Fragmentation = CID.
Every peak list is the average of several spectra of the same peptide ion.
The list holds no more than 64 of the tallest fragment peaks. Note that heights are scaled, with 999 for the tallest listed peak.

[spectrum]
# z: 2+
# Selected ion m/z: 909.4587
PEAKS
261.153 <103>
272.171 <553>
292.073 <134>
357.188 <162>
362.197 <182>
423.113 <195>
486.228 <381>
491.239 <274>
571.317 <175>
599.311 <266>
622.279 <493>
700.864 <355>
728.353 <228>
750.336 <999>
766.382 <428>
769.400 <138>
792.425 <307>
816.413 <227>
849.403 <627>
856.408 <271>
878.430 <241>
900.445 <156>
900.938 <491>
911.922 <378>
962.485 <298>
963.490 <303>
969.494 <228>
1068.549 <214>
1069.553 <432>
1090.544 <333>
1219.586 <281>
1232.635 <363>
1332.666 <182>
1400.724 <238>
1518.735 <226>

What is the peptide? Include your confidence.
WIGELEQLVQMETNK [99%]

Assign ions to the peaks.
ion	m/z
y6	750.34
y7	849.40
a2	272.17
y5	622.28
precursor-NH3^2	900.94
b4	486.23
y9	1090.54
y8 M+1	963.49
y8	962.49
y10	1219.59
y4	491.24
b7	856.41
b5	599.31
b6	728.35
b8	969.49
y14^2	816.41
y13	1518.74
b9	1068.55
y11	1332.67
y3	362.20
a5	571.32
b3	357.19
precursor-H2O^2	900.45
y2	261.15